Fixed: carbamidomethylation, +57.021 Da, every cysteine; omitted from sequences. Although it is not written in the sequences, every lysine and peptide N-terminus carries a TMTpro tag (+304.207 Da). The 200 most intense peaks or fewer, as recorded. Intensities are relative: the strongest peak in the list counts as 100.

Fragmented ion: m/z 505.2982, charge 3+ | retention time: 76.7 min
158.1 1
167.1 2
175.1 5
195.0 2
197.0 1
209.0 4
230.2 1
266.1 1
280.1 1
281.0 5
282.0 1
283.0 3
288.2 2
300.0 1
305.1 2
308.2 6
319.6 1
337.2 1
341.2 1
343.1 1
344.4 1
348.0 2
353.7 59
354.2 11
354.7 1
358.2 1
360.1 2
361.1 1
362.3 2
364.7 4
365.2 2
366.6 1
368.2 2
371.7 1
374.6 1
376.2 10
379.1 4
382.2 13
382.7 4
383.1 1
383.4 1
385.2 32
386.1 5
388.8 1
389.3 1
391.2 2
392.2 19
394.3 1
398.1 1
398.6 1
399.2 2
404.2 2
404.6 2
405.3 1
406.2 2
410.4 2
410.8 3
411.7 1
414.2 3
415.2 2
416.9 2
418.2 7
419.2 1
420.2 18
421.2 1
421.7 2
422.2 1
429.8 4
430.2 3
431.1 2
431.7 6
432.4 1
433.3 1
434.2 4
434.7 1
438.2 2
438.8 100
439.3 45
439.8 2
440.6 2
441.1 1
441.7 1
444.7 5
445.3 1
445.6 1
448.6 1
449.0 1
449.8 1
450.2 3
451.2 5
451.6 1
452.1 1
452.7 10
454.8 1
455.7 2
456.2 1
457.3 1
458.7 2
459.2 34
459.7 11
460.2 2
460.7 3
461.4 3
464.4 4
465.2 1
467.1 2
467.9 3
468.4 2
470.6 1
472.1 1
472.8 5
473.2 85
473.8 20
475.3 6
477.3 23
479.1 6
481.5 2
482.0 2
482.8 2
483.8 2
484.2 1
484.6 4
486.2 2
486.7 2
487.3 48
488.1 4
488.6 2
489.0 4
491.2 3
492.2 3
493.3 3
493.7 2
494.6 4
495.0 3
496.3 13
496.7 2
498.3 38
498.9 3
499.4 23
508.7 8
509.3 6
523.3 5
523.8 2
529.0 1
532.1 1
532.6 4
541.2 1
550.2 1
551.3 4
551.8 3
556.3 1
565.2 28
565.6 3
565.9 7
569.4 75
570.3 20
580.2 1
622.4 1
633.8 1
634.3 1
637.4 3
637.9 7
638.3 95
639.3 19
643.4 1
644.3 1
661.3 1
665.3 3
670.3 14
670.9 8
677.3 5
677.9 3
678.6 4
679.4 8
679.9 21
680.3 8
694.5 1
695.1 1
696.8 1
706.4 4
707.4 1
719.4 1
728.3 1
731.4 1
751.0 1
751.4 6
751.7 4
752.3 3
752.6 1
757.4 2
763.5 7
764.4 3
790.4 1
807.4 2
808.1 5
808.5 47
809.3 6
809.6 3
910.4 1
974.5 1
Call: AFDLGHAIPLR - 99%
Modifications: only the fixed ones
Chemical formula: C64[13C]7H113N17[15N]2O17
Matched intensity: 54%
Protein match: Siderophore biosynthesis non-ribosomal peptide synthetase modules (KY5_0493, A0A291Q199)
Position in protein: 101-111
Species: Streptomyces formicae
Observed mass: 1512.873 Da
Annotation:
* 175.1 = y1
* 385.2 = y3
* 498.3 = y4
* 569.4 = y5
* 706.4 = y6
* 353.7 = y6²⁺
* 763.5 = y7
* 382.2 = y7²⁺
* 438.8 = y8²⁺
* 496.3 = y9²⁺
* 376.2 = b1
* 523.3 = b2
* 638.3 = b3
* 751.4 = b4
* 808.5 = b5
* 473.2 = b6²⁺
* 565.2 = b8²⁺
* 670.3 = b10²⁺
* 487.3 = y9-H2O²⁺
* 386.1 = y3+i
* 570.3 = y5+i
* 639.3 = b3+i
* 707.4 = y6+i
* 764.4 = y7+i

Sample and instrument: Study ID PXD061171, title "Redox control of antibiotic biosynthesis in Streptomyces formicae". The sample was prepared from Streptomyces formicae. Sample conditions: material: whole-cell biomass; medium: SFM agar; time: 5 days growth. Cleavage enzyme: trypsin. Tandem mass spectra were obtained on Orbitrap Eclipse by means of CID fragmentation. The fragment scans are low resolution (about ±0.5 m/z).